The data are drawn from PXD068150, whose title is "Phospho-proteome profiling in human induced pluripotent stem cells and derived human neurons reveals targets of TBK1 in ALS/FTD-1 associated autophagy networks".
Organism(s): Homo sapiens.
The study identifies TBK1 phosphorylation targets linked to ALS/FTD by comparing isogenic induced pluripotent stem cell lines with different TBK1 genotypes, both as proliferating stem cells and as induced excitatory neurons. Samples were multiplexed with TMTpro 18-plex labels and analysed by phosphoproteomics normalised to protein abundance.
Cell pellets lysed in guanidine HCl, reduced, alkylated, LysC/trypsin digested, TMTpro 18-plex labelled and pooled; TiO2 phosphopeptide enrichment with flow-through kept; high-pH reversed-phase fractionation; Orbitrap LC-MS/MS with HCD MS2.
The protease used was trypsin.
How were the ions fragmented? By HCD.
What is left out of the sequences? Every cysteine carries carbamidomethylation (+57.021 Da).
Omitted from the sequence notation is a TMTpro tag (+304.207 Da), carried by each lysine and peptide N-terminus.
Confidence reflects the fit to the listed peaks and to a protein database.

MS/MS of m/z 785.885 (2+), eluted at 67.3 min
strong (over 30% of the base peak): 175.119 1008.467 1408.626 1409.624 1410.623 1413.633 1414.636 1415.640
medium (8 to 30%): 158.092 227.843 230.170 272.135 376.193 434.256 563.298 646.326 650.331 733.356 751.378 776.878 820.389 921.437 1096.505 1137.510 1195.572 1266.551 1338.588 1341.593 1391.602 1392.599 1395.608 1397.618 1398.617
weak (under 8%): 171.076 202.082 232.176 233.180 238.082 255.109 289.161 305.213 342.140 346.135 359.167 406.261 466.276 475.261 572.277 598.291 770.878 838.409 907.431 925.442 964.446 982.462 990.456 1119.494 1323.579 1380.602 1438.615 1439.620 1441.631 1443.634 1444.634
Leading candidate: EESTSSGNVSNR
Posterior probability: 99%
Other candidates: n/a
Chemical formula: C55[13C]7H104N18[15N]2O27; Calculated mass: 1569.7555 Da; Intensity explained: 35%; Cleavages seen: 11 of 11; Species: Homo sapiens
Assignments: {"175.119": "y(1)", "289.161": "y(2)", "376.193": "y(3)", "475.261": "y(4)", "646.326": "y(6)", "733.356": "y(7)", "820.389": "y(8)", "921.437": "y(9)", "1008.467": "y(10)", "1137.510": "y(11)", "434.256": "b(1)", "563.298": "b(2)", "650.331": "b(3)", "751.378": "b(4)", "838.409": "b(5)", "925.442": "b(6)", "982.462": "b(7)", "1096.505": "b(8)", "1195.572": "b(9)", "158.092": "y(1)-NH3", "272.135": "y(2)-NH3", "359.167": "y(3)-NH3", "572.277": "y(5)-NH3", "990.456": "y(10)-H2O", "1119.494": "y(11)-H2O", "907.431": "b(6)-H2O", "964.446": "b(7)-H2O", "406.261": "a(1)", "776.878": "precursor-H2O 2+", "346.135": "internal SSGN", "305.213": "tag ion"}